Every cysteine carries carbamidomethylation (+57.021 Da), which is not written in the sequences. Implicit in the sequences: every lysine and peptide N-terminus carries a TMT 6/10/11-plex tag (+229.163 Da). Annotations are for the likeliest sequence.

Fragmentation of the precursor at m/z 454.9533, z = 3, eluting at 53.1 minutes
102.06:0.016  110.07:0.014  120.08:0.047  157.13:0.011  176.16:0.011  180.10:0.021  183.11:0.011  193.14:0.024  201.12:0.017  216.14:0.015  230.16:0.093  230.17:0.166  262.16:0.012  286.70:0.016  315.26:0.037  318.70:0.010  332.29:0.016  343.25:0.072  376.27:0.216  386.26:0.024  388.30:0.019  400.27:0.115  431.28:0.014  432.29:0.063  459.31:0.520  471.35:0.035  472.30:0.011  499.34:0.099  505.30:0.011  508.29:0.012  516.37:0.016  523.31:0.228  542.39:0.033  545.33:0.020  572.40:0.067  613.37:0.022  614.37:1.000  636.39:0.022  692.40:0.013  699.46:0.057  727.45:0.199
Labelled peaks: 376.27 [y1 +K] | 523.31 [y2 +M(+15.99)] | 262.16 [y2++] | 636.39 [y3 +I] | 318.70 [y3++] | 343.25 [b1 +I] | 400.27 [b2 +G] | 499.34 [b3 +V] | 614.37 [b4 +D] | 727.45 [b5 +L] | 459.31 [y2-CH4SO] | 505.30 [y2-H2O] | 230.16 [y2-CH4SO++] | 572.40 [y3-CH4SO] | 286.70 [y3-CH4SO++] | 315.26 [a1] | 471.35 [a3] | 699.46 [a5] | 230.17 [whole tag]
Leading candidate: IGVDLIM(+15.99)K - confident, 99%
Chemical formula: C56[13C]8H113N11[15N]2O16S
Cleavages seen: 7 of 7
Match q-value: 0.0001
Protein's organism: Homo sapiens
Neutral mass: 1361.838 Da

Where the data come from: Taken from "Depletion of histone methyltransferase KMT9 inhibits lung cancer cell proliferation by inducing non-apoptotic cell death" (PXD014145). Organism of origin: Homo sapiens. Cells lysed in RapiGest/HEPES, reduced (DTT), alkylated (iodoacetamide), two-step trypsin digestion, iST desalting, TMT-10plex labelling, high-pH reversed-phase fractionation; nanoLC C18 on Q Exactive Plus, DDA top-10. Experimental condition: strain: A549; material: cells; time: 3 days after transfection; medium: DMEM with 10% fetal calf serum; mixed conditions: siControl and siKMT9alpha knock-down, 4 replicates each. The enzyme used for digestion was trypsin. The peptide ions were fragmented by HCD.